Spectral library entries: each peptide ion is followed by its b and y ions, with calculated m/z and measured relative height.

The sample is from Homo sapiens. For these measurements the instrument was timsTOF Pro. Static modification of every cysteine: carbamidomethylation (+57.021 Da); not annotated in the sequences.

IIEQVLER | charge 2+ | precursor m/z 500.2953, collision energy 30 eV
227.18	237	b2
304.16	314	y2
417.25	266	y3
484.28	275	b4
516.31	112	y4
644.37	224	y5
773.42	999	y6
886.50	240	y7

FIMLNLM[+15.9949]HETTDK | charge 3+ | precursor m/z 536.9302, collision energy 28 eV
261.16	745	b2
464.24	699	y4
552.75	953	y9++
609.30	599	y10++
619.33	999	b5
674.82	707	y11++
730.34	415	y6
877.37	738	y7
1104.50	423	y9

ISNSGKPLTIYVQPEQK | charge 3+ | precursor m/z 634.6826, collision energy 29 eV
275.17	461	y2
402.20	235	b4
404.21	270	y3
446.23	29	y7++
449.75	541	b9++
459.22	239	b5
501.27	601	y4
502.77	102	y8++
587.31	999	b6
587.83	423	b11++
629.33	808	y5
637.36	286	b12++
658.37	229	y11++
701.39	385	b13++
722.41	165	y12++
728.39	668	y6
794.44	388	y14++
797.45	401	b8
851.46	557	y15++
891.46	662	y7
894.98	601	y16++
898.50	414	b9
1004.54	340	y8
1011.58	379	b10
1105.59	267	y9
1174.65	80	b11
1218.67	108	y10
1273.72	200	b12
1315.73	188	y11
1401.77	267	b13

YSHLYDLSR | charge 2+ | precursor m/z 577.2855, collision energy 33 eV
388.16	999	b3
490.26	932	y4
653.33	558	y5
766.41	724	y6
779.34	691	b6
903.47	466	y7
990.50	391	y8

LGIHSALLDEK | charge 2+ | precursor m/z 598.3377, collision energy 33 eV
391.18	959	y3
504.27	485	y4
579.32	831	b6
617.35	999	y5
688.39	900	y6
692.41	831	b7
775.42	594	y7
912.48	673	y8
920.52	860	b9